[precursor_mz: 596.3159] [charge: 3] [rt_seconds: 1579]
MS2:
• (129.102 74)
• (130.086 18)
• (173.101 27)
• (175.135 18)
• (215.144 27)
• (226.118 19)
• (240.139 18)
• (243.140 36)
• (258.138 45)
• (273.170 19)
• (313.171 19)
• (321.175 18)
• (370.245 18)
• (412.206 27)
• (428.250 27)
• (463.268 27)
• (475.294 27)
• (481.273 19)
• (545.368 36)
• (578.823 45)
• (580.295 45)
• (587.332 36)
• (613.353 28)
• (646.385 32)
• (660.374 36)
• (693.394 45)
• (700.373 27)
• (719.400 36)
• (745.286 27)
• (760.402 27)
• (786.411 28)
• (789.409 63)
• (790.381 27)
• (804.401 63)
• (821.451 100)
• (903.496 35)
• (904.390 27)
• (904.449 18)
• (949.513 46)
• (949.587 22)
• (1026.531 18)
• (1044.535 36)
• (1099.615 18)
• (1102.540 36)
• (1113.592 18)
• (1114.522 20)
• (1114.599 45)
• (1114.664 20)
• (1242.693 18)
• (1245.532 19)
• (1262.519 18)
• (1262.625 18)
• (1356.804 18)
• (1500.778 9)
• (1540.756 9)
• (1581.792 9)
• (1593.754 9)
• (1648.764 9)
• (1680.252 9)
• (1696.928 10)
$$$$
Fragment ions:
ion	m/z
y4^2	273.170
y5	660.374
y6	789.409
y7	904.449
y9	1102.540
y10-NH3	1245.532
Candidate: KAIVIC[+57.0215]PTDEDLKER, 0.90
Mods: carbamidomethylation on C6
Molecular formula: C76H131N21O26S
Calculated mass: 1785.9295 Da
Precursor mass error: -2.0 ppm
Backbone bonds with an ion: 5 of 14
Order not fixed by the main ion series: K1-C6, P7-T8, L12-R15

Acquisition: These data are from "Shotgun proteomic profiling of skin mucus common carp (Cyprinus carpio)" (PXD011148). The sample derives from Cyprinus carpio. The study examines how common carp skin mucus proteins change after exposure to the ciliate parasite Ichthyophthirius multifiliis. Fish were exposed by cohabitation with naturally infected gourami, and their skin mucus was sampled at 1 and 9 days post-exposure, alongside non-exposed controls (3 fish per group). The sample was digested using trypsin. These spectra were measured on TripleTOF 5600.